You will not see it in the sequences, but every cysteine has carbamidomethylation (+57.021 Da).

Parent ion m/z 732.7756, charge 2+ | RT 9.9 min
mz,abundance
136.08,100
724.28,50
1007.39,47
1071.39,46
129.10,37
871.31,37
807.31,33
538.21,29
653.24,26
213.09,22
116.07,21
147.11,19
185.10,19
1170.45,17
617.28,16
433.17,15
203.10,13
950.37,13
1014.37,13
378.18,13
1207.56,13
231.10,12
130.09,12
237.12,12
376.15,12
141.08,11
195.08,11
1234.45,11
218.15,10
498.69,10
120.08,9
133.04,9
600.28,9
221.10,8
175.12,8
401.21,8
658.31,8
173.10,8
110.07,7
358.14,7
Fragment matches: 147.11 = y1 +K | 218.15 = y2 +A | 378.18 = y3 +C | 538.21 = y4 +C | 653.24 = y5 +D | 724.28 = y6 +A | 871.31 = y7 +M[Oxidation] | 1014.37 = y8 +E[Methyl] | 1071.39 = y9 +G | 1234.45 = y10 +Y | 231.10 = b2 +ET | 129.10 = y1-H2O | 130.09 = y1-NH3 | 807.31 = y7-CH4SO | 950.37 = y8-CH4SO | 498.69 = y8-H2O++ | 1007.39 = y9-CH4SO | 1170.45 = y10-CH4SO | 213.09 = b2-H2O | 376.15 = b3-H2O | 433.17 = b4-H2O | 203.10 = a2 | 133.04 = immonium C(cam) | 136.08 = immonium Y
Candidate: ETYGE[Methyl]M[Oxidation]ADCCAK
Estimated probability: 0.90
Molecular formula: C57H89N15O24S3
Monoisotopic mass: 1463.5367 Da
Precursor error: -0.0 ppm
Matched intensity: 77%
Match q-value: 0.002
Source protein: Albumin (ALB, P02768)
Taxon: Homo sapiens
Neutral mass: 1463.537 Da
Order taken from the database: E1-T2

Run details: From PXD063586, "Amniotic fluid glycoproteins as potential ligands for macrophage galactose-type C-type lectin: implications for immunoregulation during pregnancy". Organism of origin: Homo sapiens. Sample conditions: material: amniotic fluid. Protein cleavage by trypsin. Instrument used: Orbitrap Exploris 480.